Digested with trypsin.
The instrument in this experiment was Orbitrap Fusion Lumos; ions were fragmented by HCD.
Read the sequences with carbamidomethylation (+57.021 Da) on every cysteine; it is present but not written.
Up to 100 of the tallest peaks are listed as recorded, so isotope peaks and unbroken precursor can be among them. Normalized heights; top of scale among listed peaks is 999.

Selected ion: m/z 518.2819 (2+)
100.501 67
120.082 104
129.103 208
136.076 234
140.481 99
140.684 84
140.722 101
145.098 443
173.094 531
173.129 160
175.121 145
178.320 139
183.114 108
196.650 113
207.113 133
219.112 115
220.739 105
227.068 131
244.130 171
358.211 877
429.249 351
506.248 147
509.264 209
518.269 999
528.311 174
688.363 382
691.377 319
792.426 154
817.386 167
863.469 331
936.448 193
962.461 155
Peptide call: TAATYVAPNK - very high, 99%
Monoisotopic mass: 1034.5397 Da; Intensity explained: 52%; Bond coverage: 6 of 9; Observed mass: 1034.549 Da; Order taken from the database: T1-A2, P8-K10
Assignments: 358.211 y3 | 429.249 y4 | 528.311 y5 | 691.377 y6 | 792.426 y7 | 863.469 y8 | 173.094 b2 | 244.130 b3 | 129.103 y1-H2O | 145.098 a2 | 509.264 precursor-H2O²⁺ | 136.076 imm(Y)